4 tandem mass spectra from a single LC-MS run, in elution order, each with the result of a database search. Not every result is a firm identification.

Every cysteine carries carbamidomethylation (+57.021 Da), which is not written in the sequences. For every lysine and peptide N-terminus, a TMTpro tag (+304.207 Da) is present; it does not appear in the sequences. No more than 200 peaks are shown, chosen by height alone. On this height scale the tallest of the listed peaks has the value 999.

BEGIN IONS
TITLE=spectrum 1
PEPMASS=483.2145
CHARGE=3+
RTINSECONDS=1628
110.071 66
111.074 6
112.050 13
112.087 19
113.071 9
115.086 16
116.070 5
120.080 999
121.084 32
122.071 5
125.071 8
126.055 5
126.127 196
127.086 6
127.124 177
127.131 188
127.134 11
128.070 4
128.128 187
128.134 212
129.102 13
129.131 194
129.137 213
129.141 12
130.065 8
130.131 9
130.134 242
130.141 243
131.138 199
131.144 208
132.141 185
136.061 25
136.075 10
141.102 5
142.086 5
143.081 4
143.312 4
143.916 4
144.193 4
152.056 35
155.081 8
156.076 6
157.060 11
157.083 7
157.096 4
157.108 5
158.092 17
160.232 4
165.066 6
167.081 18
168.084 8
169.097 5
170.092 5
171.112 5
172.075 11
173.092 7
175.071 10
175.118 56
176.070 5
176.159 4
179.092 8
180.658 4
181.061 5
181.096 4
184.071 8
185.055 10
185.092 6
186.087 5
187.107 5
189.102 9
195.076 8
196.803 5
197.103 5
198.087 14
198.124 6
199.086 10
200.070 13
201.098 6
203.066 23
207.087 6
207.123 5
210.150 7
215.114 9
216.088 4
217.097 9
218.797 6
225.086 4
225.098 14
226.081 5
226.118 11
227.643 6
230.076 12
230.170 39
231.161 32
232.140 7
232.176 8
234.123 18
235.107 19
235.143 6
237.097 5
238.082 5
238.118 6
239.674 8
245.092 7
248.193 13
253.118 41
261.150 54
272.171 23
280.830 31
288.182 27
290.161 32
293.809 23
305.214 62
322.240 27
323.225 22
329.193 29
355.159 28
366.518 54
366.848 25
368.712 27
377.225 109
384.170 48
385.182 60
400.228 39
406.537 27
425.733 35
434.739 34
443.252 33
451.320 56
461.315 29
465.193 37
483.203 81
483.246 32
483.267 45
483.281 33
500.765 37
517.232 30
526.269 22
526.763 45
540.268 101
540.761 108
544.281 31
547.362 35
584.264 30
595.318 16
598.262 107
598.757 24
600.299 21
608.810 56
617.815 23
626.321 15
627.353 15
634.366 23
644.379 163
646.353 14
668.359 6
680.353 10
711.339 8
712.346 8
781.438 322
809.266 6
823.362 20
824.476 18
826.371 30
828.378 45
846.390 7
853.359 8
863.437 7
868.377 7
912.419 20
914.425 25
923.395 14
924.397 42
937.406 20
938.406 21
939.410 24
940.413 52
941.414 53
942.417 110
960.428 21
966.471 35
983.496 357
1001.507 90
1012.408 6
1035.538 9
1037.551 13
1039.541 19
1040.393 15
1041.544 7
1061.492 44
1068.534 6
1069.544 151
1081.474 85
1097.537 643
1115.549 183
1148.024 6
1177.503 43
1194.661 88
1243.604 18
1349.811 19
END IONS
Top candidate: RNS[+79.9663]HSDNFS, probability 55%; or RNSHS[+79.9663]DNFS, probability 40%
The peaks do not settle the modification site.
Protein: Adhesion G-protein coupled receptor G6 (Adgrg6, Q6F3F9)
Taxon: Mus musculus
Observed mass: 1446.622 Da
Peaks accounted for (best match):
H immonium 110.07
H immonium iso1 111.07
R-NH3 immonium 112.09
F immonium 120.08
F immonium iso1 121.08
reporter ion 126.13
reporter ion 127.12
reporter ion 127.13
reporter ion 127.13
reporter ion 128.13
reporter ion 128.13
reporter ion 129.13
reporter ion 129.14
reporter ion 129.14
reporter ion 130.13
reporter ion 130.13
reporter ion 130.14
reporter ion 131.14
reporter ion 131.14
reporter ion 132.14
int SD-CO 175.07
int SD-H2O 185.06
int HS-CO 197.10
int SD 203.07
int HS-H2O 207.09
int HS 225.10
int DN 230.08
b1^2 231.16
y2-H2O 235.11
y2 253.12
b2^2 288.18
whole tag 305.21
b5-H3PO4^2 434.74
b1 461.32
a2 547.36
b7^2 598.26
b3-H3PO4 644.38
b4-H3PO4 781.44
b6-H3PO4 983.50
b6 1081.47
b7-H3PO4 1097.54
b7-H2O 1177.50

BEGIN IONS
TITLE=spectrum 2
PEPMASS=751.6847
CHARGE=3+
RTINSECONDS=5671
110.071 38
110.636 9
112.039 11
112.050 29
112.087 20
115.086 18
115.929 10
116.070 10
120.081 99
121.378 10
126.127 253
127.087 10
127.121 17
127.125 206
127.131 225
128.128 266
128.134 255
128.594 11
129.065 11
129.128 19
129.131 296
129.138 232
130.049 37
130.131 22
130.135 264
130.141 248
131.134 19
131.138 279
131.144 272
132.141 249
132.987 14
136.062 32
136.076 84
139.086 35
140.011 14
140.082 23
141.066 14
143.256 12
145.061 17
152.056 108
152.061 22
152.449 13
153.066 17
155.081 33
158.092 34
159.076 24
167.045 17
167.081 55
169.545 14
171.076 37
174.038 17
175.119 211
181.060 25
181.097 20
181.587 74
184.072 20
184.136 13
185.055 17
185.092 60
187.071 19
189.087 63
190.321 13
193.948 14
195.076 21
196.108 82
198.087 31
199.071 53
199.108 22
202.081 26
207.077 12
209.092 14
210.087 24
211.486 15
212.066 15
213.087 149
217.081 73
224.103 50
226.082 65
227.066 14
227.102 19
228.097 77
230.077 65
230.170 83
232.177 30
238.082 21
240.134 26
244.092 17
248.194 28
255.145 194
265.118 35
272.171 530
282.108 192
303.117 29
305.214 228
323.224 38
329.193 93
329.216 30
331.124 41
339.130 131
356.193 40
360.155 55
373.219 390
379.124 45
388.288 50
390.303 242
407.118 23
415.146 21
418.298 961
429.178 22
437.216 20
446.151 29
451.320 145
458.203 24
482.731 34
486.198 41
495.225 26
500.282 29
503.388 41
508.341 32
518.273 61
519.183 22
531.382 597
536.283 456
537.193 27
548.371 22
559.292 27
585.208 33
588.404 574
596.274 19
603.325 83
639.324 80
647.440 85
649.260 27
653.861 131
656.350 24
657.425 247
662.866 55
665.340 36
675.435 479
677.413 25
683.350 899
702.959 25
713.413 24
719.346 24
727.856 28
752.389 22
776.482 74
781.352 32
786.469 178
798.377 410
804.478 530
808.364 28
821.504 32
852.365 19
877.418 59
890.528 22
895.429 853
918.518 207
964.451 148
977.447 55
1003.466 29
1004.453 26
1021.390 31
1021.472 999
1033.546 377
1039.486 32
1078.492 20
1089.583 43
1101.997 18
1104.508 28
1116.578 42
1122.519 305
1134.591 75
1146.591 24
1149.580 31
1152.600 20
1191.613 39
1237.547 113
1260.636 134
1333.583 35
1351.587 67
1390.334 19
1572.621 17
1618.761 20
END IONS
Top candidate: LLGSENDTGS[+79.9663]PDFYTPR, probability 99%
Calculated monoisotopic mass: 2252.0323 Da
Protein: FERM domain-containing protein 4A (Frmd4a, Q8BIE6)
Taxon: Mus musculus
Observed mass: 2252.032 Da
Peaks accounted for:
R-NH3 immonium 112.09
F immonium 120.08
reporter ion 126.13
reporter ion 127.12
reporter ion 127.13
reporter ion 127.13
reporter ion 128.13
reporter ion 128.13
reporter ion 129.13
reporter ion 129.13
reporter ion 129.14
reporter ion 130.13
reporter ion 130.14
reporter ion 130.14
reporter ion 131.13
reporter ion 131.14
reporter ion 131.14
reporter ion 132.14
Y immonium 136.08
int TG-H2O 141.07
int GS 145.06
y1-NH3 158.09
int TG 159.08
y1 175.12
int TP-H2O 181.10
int PD-CO 185.09
int SE-CO 189.09
int SE-H2O 199.07
int TP 199.11
int ND-CO 202.08
int PD 213.09
int SE 217.08
int EN-H2O 226.08
int ND 230.08
int EN 244.09
y2-NH3 255.15
int YT 265.12
y2 272.17
whole tag 305.21
int SEN 331.12
y3-NH3 356.19
int PDF 360.16
y3 373.22
a1 390.30
b1 418.30
int SEND 446.15
y8-H3PO4^2 482.73
a2 503.39
y4-H2O 518.27
b2 531.38
y4 536.28
b3 588.40
a4 647.44
b4-H2O 657.43
y5-H2O 665.34
b4 675.44
y5 683.35
a5 776.48
y6-NH3 781.35
b5-H2O 786.47
y6 798.38
b5 804.48
y7-H2O 877.42
a6 890.53
y7 895.43
b6 918.52
y8-H3PO4 964.45
y9-H3PO4 1021.47
b7 1033.55
b8-H2O 1116.58
y10-H3PO4 1122.52
b8 1134.59
b9 1191.61
y11-H3PO4 1237.55
b10-H3PO4 1260.64
y12-H3PO4 1351.59

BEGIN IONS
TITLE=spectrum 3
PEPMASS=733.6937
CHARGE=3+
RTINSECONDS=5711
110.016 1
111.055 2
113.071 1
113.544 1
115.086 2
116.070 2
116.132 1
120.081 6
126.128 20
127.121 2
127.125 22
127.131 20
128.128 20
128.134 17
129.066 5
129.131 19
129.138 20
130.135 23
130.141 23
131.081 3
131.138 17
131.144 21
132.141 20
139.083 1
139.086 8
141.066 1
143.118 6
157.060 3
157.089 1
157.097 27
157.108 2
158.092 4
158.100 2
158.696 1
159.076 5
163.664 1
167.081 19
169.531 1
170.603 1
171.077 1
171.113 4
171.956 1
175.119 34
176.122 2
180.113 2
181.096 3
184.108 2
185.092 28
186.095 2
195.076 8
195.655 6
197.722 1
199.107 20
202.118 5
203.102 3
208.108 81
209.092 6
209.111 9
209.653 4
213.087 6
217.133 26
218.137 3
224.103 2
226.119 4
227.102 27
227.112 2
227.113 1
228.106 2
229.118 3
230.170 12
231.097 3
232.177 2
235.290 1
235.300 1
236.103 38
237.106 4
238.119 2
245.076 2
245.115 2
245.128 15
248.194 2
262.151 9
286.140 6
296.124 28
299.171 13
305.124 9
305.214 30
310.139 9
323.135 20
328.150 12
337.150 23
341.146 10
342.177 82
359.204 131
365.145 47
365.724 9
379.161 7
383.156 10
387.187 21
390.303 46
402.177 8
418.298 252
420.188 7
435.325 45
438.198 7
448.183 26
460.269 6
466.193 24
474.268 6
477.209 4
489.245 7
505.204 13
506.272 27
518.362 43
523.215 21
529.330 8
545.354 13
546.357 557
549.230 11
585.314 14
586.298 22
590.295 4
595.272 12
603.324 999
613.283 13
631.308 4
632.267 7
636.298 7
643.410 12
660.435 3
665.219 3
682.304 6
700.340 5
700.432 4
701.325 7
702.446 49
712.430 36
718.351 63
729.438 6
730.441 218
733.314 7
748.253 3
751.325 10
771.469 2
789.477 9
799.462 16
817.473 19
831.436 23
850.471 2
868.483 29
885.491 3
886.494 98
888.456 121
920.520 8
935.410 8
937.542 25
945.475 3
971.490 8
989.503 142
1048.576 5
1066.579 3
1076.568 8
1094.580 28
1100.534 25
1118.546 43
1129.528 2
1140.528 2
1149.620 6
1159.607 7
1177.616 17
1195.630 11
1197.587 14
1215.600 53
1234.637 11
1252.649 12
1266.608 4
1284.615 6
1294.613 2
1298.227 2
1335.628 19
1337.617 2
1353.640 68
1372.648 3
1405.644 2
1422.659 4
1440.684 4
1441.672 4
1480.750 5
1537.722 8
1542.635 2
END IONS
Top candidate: LQPSSS[+79.9663]PETGLDPFPSR, probability 98%
Calculated monoisotopic mass: 2198.0581 Da
Protein: Ataxin-2-like protein (Atxn2l, Q7TQH0)
Taxon: Mus musculus
Observed mass: 2198.059 Da
Peaks accounted for:
F immonium 120.08
reporter ion 126.13
reporter ion 127.12
reporter ion 127.13
reporter ion 127.13
reporter ion 128.13
reporter ion 128.13
reporter ion 129.13
reporter ion 129.14
reporter ion 130.14
reporter ion 130.14
int TG-CO 131.08
reporter ion 131.14
reporter ion 131.14
reporter ion 132.14
int TG-H2O 141.07
int GL-CO 143.12
int PS-CO 157.10
y1-H2O 157.11
y1-NH3 158.09
int PS-CO iso1 158.10
int TG 159.08
int PS-H2O 167.08
int GL 171.11
y1 175.12
y1 iso1 176.12
int PS 185.09
int PS iso1 186.10
int PE-CO 199.11
int ET-CO 203.10
int PE-H2O 209.09
int DP 213.09
int QP 226.12
int PE 227.10
int PE iso1 228.11
int LD 229.12
int ET 231.10
y2-NH3 245.13
y2 262.15
int GLD 286.14
whole tag 305.21
int PET-H2O 310.14
int PET 328.15
y3-NH3 342.18
y3 359.20
int TGLD 387.19
a1 390.30
b1 418.30
y4-NH3 489.25
y4 506.27
a2 518.36
b2-NH3 529.33
b2 546.36
y5-H2O 585.31
y5-NH3 586.30
y5 603.32
int PETGLD 613.28
b3 643.41
int PSSS[+79.9663]PE 665.22
y6-H2O 700.34
y6-NH3 701.33
a4 702.45
b4-H2O 712.43
y6 718.35
b4 730.44
a5 789.48
b5-H2O 799.46
b5 817.47
y7 831.44
b6-H3PO4 886.49
y8 888.46
y9-H2O 971.49
y9 989.50
y10-H2O 1100.53
y10 1118.55
y11-H2O 1197.59
y11 1215.60
y12-H3PO4 1284.62

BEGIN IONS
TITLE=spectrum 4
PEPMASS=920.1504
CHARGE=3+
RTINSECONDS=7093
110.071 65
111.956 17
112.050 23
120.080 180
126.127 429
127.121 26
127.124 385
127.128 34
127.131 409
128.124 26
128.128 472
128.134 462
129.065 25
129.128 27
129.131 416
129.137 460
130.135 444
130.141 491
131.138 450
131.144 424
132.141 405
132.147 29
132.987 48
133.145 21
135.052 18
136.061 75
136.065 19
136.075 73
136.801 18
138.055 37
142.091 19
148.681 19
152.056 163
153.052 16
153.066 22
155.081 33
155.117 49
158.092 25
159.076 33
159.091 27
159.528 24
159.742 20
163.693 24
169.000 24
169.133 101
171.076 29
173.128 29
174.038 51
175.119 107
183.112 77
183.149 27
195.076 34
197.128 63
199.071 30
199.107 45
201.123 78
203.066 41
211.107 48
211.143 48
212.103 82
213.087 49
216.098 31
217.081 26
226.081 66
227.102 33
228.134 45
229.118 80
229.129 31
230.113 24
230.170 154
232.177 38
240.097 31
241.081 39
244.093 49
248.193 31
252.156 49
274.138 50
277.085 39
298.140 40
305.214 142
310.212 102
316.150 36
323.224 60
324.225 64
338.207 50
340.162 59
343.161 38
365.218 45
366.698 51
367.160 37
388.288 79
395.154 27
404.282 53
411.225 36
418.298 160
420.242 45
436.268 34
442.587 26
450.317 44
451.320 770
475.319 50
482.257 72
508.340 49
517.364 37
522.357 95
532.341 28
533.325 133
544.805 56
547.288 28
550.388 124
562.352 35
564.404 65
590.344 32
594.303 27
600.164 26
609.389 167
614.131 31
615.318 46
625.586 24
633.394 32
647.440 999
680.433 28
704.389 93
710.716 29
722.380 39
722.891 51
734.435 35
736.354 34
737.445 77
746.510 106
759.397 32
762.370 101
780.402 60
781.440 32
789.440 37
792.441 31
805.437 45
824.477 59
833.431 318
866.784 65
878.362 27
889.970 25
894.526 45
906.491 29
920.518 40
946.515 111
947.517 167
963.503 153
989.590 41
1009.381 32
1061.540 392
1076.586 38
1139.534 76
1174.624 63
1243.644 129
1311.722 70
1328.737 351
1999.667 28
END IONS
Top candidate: LDGNELDLS[+79.9663]LSDLNEVPVK, probability 65%; or LDGNELDLSLS[+79.9663]DLNEVPVK, probability 35%
The peaks do not settle the modification site.
Protein: Leucine-rich repeat-containing protein 59 (Lrrc59, Q922Q8)
Taxon: Mus musculus
Observed mass: 2757.429 Da
Peaks accounted for (best match):
reporter ion 126.13
reporter ion 127.12
reporter ion 127.12
reporter ion 127.13
reporter ion 127.13
reporter ion 128.12
reporter ion 128.13
reporter ion 128.13
reporter ion 129.13
reporter ion 129.13
reporter ion 129.14
reporter ion 130.14
reporter ion 130.14
reporter ion 131.14
reporter ion 131.14
reporter ion 132.14
reporter ion 132.15
reporter ion 133.15
int VP-CO 169.13
int LS-CO 173.13
int LS-H2O 183.11
int VP 197.13
int LS 201.12
int SD 203.07
int NE-CO 216.10
int NE-H2O 226.08
int LN 228.13
int LD 229.12
int NE 244.09
int LSD-H2O 298.14
whole tag 305.21
int LSD 316.15
y3^2 324.23
int DLN 343.16
b1 418.30
y1 451.32
b2 533.33
y2 550.39
a3 562.35
b3 590.34
y3 647.44
b4 704.39
y4 746.51
a5 805.44
b5 833.43
b6 946.52
y14^2 963.50
y6 989.59
b7 1061.54
b8 1174.62
b9-H3PO4 1243.64

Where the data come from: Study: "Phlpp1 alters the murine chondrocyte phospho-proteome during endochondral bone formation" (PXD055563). Sample species: Mus musculus. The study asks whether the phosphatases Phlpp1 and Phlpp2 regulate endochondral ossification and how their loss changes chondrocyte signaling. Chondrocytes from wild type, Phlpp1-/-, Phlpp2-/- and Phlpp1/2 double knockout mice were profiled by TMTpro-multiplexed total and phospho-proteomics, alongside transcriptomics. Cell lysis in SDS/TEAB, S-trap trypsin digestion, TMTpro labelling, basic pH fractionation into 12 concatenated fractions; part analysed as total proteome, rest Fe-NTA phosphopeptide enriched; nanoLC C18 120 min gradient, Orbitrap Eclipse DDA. The sample: material: chondrocytes; extract: phosphopeptide enriched (Fe-NTA); fraction: 07. Cleaved with trypsin.